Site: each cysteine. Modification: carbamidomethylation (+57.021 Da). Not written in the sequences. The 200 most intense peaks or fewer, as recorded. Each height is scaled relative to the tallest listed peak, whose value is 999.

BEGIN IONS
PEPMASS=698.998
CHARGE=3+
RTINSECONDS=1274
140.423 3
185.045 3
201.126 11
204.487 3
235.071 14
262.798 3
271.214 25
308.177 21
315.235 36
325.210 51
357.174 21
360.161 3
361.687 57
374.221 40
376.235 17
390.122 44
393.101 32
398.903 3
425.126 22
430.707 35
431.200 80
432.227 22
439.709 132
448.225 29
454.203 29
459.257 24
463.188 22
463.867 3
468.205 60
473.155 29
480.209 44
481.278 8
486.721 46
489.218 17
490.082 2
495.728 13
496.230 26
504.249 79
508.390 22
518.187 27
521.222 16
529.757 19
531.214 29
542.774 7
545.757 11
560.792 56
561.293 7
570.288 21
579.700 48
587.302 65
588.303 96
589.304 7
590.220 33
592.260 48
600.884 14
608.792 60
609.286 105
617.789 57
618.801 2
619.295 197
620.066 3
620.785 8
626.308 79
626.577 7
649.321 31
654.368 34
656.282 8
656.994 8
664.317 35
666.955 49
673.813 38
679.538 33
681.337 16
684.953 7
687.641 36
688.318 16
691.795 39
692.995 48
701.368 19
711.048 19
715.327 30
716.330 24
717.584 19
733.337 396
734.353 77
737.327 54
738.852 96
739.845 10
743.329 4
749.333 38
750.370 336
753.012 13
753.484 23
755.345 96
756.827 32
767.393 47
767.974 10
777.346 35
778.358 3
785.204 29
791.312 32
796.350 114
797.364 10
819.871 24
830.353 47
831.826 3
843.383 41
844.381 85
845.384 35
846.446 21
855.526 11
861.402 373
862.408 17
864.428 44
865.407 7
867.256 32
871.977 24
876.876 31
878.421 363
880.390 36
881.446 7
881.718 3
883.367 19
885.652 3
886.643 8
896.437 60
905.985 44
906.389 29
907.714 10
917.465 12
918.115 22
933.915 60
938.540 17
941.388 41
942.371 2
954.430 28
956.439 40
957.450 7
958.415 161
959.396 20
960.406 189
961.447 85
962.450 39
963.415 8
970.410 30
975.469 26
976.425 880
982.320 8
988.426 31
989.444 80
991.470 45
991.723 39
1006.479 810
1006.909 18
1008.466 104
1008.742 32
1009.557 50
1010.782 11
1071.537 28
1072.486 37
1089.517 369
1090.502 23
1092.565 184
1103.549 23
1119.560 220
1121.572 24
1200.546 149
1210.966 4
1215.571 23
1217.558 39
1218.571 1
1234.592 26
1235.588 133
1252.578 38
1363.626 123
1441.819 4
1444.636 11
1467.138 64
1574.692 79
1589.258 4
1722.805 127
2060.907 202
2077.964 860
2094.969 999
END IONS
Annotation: a3 (315.235) | internal-QLD (357.174) | b7-18(2+) (430.707) | y7(2+) (431.200) | b7(2+) (439.709) | internal-DQND (473.155) | y8-17(2+) (480.209) | internal-LDEY (521.222) | b5 (587.302) | b10-18(2+) (608.792) | y10(2+) (609.286) | b10(2+) (617.789) | y5 (619.295) | y11-18(2+) (664.317) | prec-18(3+) (692.995) | y6-18 (715.327) | y6-18+i (716.330) | y6 (733.337) | b12(2+) (738.852) | b6 (750.370) | b13(2+) (796.350) | y7-18 (843.383) | y7-17 (844.381) | y7-17+i (845.384) | y7 (861.402) | y7+i (862.408) | y14(2+) (876.876) | b7 (878.421) | y8-18 (958.415) | y8-17 (959.396) | y8 (976.425) | b8-17 (989.444) | b8 (1006.479) | y9-17 (1072.486) | y9 (1089.517) | b9 (1119.560) | y10-17 (1200.546) | y10 (1217.558) | y10+i (1218.571) | b10 (1234.592) | b13-17 (1574.692) | prec (2094.969)
Best match: KTLDEYQQLDQNDESLR - 99%
PTMs: none
Calculated monoisotopic mass: 2093.9865 Da
Intensity explained: 56%
Backbone bonds with an ion: 10 of 16
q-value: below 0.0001
Taxon: Periconia digitata
Measured neutral mass: 2093.972 Da

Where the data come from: Sample origin: Periconia digitata. Protein cleavage by trypsin. The spectra were recorded on timsTOF Pro.